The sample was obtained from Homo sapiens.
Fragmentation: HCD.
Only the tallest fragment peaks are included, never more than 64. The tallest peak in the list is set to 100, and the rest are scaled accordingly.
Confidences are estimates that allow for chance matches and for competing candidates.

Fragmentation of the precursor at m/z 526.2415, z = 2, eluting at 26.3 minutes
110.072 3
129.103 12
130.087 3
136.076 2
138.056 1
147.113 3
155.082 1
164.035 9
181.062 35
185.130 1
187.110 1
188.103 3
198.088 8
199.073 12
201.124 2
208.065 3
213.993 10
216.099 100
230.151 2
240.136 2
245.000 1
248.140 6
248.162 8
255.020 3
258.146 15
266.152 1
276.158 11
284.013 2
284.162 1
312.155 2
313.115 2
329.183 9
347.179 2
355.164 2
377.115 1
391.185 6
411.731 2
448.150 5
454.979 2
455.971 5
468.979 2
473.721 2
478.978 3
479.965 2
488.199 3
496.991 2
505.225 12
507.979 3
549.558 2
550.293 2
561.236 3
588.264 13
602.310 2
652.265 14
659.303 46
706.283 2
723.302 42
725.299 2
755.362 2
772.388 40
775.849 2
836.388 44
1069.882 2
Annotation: y1 147.11; y2 276.16; y3 391.19; y4 505.23; y5 652.27; y6 723.30; y7 836.39; b2 216.10; b3 329.18; y1-H2O 129.10; y1-NH3 130.09; y2-H2O 258.15; y4-NH3 488.20; y5-CH4SO 588.26; y6-CH4SO 659.30; y7-CH4SO 772.39; y8-H2O++ 473.72; b2-H2O 198.09; b2-NH3 199.07; b3-NH3 312.16; a2 188.10; internal IA 185.13; internal M[Oxidation]ND 377.12; internal AM[Oxidation]ND 448.15
ID: SQIAM[Oxidation]NDEK
Estimated confidence: confident
Mods: oxidation on M5
Elemental formula: C41H70N12O18S
Share of listed intensity explained: 75%
Bond coverage: 7 of 8
From protein: Sodium-dependent phosphate transport protein 2B (SLC34A2, O95436)
Residues whose order the peaks leave open: S1-Q2